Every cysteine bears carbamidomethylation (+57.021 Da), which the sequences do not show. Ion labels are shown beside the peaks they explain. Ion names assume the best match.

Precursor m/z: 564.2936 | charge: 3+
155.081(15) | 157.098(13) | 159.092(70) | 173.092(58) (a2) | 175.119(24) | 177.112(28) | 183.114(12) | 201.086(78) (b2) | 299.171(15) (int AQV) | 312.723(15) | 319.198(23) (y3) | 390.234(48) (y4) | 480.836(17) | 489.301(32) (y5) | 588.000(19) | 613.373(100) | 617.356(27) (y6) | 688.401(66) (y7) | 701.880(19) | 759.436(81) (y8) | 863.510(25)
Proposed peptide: AEVDFAAEVAAQVAATK - 0.90
Monoisotopic mass: 1689.8574 Da
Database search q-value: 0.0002
Protein match: Elongation factor Ts (tsf, O82851)
Neutral mass: 1689.859 Da

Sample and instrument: This one is from Pseudomonas aeruginosa PAO1. Cell pellets lysed in HEPES/SDS, benzonase, DTT/iodoacetamide, magnetic bead (SP3-like) clean-up, trypsin digestion; C18 nanoLC 240-min gradient on Q Exactive, DDA top10 and DIA 24 m/z windows. Experimental condition: material: cells; medium: M9 minimal medium; time: 16 h (mid-log phase). The protease used was trypsin. Instrument of acquisition: Q Exactive.